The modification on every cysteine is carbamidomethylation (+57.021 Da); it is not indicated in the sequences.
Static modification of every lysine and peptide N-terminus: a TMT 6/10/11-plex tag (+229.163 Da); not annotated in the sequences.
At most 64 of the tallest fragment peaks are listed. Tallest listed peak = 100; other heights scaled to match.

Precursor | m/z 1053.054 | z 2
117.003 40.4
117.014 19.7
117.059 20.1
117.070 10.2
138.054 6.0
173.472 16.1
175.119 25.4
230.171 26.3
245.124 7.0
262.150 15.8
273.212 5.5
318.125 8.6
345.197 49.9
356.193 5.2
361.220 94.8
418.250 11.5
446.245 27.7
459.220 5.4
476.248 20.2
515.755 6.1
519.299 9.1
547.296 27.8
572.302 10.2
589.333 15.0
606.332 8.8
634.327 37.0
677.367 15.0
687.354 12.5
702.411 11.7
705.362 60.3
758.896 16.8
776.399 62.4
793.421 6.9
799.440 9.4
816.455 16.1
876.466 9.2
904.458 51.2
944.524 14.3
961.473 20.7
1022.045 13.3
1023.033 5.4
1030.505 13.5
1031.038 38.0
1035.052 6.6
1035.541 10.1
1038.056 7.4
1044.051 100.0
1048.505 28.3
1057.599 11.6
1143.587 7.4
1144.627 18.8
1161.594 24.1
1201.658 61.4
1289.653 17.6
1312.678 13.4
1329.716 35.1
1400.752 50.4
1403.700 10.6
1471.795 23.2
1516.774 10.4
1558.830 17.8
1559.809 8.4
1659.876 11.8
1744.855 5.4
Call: DTTSAAQGSLQNLLDVSR (99%)
PTMs: only the fixed ones; Monoisotopic mass: 2104.0963 Da; Share of listed intensity explained: 82%; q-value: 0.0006; Protein's organism: Chlamydomonas reinhardtii; Measured neutral mass: 2104.093 Da; Cleavage: one end was not made by the enzyme; Stretches of unproven order: none
Fragment matches:
175.12: y1
230.17: whole tag
245.12: y2-NH3
262.15: y2
345.20: b1
356.19: LQN internal
361.22: y3
418.25: a2
446.25: b2
459.22: y4-NH3
476.25: y4
519.30: a3
547.30: b3
572.30: y5-NH3
589.33: y5
606.33: a4
634.33: b4
677.37: a5
687.35: b5-H2O
702.41: y6
705.36: b5
776.40: b6
799.44: y7-NH3
816.46: y7
876.47: a7
904.46: b7
944.52: y8
961.47: b8
1030.51: b9-H2O
1044.05: precursor-H2O++
1048.51: b9
1057.60: y9
1143.59: b10-H2O
1144.63: y10
1161.59: b10
1201.66: y11
1289.65: b11
1312.68: y12-NH3
1329.72: y12
1400.75: y13
1403.70: b12
1471.80: y14
1516.77: b13
1558.83: y15
1659.88: y16

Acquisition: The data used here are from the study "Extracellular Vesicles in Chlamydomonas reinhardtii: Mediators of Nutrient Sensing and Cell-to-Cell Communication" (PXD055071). Species of origin: Chlamydomonas reinhardtii. The sample: material: extracellular vesicles from culture medium. Proteolysis was carried out with trypsin. Instrument and fragmentation method: Orbitrap Fusion, HCD.